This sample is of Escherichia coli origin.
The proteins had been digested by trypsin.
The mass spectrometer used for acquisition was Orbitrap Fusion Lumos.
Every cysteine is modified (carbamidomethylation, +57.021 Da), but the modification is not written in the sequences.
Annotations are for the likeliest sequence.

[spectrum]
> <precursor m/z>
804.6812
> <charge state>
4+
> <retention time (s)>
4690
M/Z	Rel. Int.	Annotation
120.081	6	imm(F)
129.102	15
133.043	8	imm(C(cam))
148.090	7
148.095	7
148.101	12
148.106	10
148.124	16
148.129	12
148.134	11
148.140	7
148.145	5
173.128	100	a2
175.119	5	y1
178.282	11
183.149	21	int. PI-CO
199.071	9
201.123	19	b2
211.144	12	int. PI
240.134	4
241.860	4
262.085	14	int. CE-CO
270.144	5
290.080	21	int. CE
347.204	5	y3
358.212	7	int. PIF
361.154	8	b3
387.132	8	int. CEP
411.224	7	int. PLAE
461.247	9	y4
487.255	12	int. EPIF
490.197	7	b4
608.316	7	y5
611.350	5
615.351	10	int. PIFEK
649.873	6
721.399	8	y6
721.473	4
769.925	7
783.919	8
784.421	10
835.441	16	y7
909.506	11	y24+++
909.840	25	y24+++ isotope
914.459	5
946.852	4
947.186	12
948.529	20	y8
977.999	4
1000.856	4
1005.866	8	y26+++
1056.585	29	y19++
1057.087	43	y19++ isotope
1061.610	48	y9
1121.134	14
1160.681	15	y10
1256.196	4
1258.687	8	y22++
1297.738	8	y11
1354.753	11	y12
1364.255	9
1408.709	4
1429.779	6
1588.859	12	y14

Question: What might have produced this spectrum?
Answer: TVCEPIFEKPLAEISFGHVLLNLFNTAR, 0.99

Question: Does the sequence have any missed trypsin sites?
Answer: Zero missed sites.